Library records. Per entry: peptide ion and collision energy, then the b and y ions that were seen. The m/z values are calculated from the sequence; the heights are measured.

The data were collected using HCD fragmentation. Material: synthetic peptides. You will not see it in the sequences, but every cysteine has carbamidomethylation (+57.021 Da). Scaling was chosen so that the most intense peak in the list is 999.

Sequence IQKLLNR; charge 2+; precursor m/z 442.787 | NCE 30
175.119 144 y1
242.150 215 b2
289.162 59 y2
322.216 138 y5++
386.245 84 y6++
402.246 160 y3
483.329 65 b4
515.330 426 y4
643.425 999 y5
771.484 133 y6

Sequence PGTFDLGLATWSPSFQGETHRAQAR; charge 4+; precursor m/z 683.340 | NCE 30
155.081 19 b2
175.119 24 y1
201.122 29 y5+++
256.129 8 b3
374.215 6 y3
403.198 7 b4
420.233 15 y7++
445.252 8 y4
495.583 236 y13+++
513.265 52 y9++
518.225 76 b5
524.594 80 y14+++
577.295 38 y10++
631.309 25 b6
650.829 94 y11++
688.330 88 b7
694.345 159 y12++
742.871 999 y13++
786.382 563 b22+++
786.387 563 y14++
801.414 110 b8
872.451 73 b9
879.427 227 y15++
929.951 115 y16++
965.469 54 y17++
973.499 71 b10
1159.578 7 b11

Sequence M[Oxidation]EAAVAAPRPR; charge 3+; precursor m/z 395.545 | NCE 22
175.119 6 y1
263.166 21 y4++
272.172 7 y2
277.085 106 b2
298.685 38 y5++
334.204 410 y6++
348.122 70 b3
383.738 223 y7++
419.159 13 b4
419.256 479 y8++
428.273 2 y3
454.775 999 y9++
518.228 8 b5
519.296 300 y10++
589.265 3 b6
596.363 9 y5
667.400 15 y6

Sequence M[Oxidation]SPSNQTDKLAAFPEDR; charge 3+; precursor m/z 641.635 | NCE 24
175.119 31 y1
235.075 276 b2
258.624 28 y4++
290.146 39 y2
332.127 4 b3
332.158 35 y5++
403.196 6 y7++
419.188 6 y3
459.738 5 y8++
503.219 10 b9++
516.241 259 y4
523.785 18 y9++
533.202 7 b5
559.761 43 b10++
581.299 38 y10++
595.280 74 b11++
630.798 71 b12++
631.822 26 y11++
661.261 13 b6
663.310 155 y5
695.852 31 y12++
704.332 34 b13++
734.347 195 y6
752.873 47 y13++
762.309 8 b7
796.389 67 y14++
805.384 158 y7
844.916 999 y15++
874.893 7 b16++
877.336 16 b8
888.432 109 y16++
918.468 33 y8
1005.431 11 b9
1046.563 8 y9
1118.515 5 b10
1161.590 7 y10
1260.589 9 b12

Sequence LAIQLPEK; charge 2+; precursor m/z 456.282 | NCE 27
147.113 60 y1
185.128 565 b2
276.155 29 y2
298.213 49 b3
307.679 7 y5++
364.221 283 y6++
373.208 668 y3
399.740 14 y7++
426.271 72 b4
486.292 371 y4
539.355 17 b5
614.351 427 y5
636.408 3 b6
727.435 999 y6
798.472 643 y7

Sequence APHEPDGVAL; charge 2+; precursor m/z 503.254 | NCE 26
132.102 385 y1
169.097 4 b2
203.139 652 y2
302.207 6 y3
306.156 17 b3
352.654 17 b7++
402.188 198 b8++
435.199 100 b4
437.706 127 b9++
571.309 14 y6
647.278 29 b6
704.300 174 b7
803.368 999 b8
874.405 512 b9

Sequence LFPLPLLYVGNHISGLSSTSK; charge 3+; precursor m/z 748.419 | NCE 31
147.113 23 y1
234.145 38 y2
261.160 179 b2
335.193 32 y3
358.213 73 b3
422.225 38 y4
471.297 9 b4
508.772 25 y10++
509.257 79 y5
565.794 7 y11++
594.304 53 y12++
622.341 13 y6
643.839 76 y13++
679.362 52 y7
725.370 179 y14++
766.394 218 y8
781.912 286 y15++
838.454 89 y16++
879.478 125 y9
886.981 999 y17++
943.523 50 y18++
992.049 160 y19++
1016.537 60 y10
1130.580 36 y11
1187.601 178 y12
1286.670 107 y13
1449.733 101 y14
1562.817 35 y15
1772.954 11 y17

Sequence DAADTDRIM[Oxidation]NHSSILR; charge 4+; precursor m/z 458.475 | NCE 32
175.119 632 y1
187.071 982 b2
258.108 89 b3
276.156 171 y7+++
288.203 102 y2
356.709 167 y6++
401.287 93 y3
413.730 53 y7++
453.238 63 y11+++
486.921 227 y12+++
487.248 228 y8++
488.319 554 y4
525.263 394 y13+++
548.942 711 y14+++
572.621 64 y15+++
575.351 999 y5
679.354 98 y11++
712.410 163 y6
729.878 116 y12++
787.391 154 y13++
826.453 94 y7

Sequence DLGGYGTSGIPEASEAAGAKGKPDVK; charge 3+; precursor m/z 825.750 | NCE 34
147.113 98 y1
229.118 271 b2
246.181 433 y2
286.140 163 b3
343.161 388 b4
361.208 23 y3
450.269 7 y9++
458.261 403 y4
485.788 8 y10++
506.225 65 b5
521.306 22 y11++
563.246 43 b6
585.828 11 y12++
586.356 34 y5
629.344 24 y13++
643.377 163 y6
664.294 19 b7
664.862 114 y14++
729.383 35 y15++
771.472 95 y7
777.910 999 y16++
808.347 15 b9
834.452 31 y17++
842.509 39 y8
862.963 62 y18++
899.531 157 y9
906.479 65 y19++
921.431 12 b10
957.002 26 y20++
970.568 122 y10
985.513 60 y21++
1041.605 104 y11
1067.045 9 y22++
1095.556 7 y23++
1124.066 8 y24++
1170.648 44 y12
1257.680 92 y13
1328.717 80 y14
1457.759 28 y15
1554.812 290 y16
1724.918 6 y18

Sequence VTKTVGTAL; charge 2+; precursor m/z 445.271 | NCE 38
132.102 999 y1
201.123 259 b2
203.139 395 y2
265.171 3 b5++
304.187 17 y3
329.218 92 b3
344.205 14 b7++
361.208 19 y4
430.266 136 b4
460.277 33 y5
529.334 27 b5
561.324 21 y6
586.356 37 b6
687.404 30 b7
689.419 85 y7
758.441 10 b8
790.467 50 y8

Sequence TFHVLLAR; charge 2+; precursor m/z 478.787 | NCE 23
175.119 39 y1
243.129 6 b4++
246.156 20 y2
249.123 49 b2
354.729 999 y6++
359.240 46 y3
386.182 195 b3
428.264 71 y7++
472.324 203 y4
485.251 93 b4
571.393 238 y5
598.335 31 b5
708.452 158 y6
711.419 14 b6
782.456 8 b7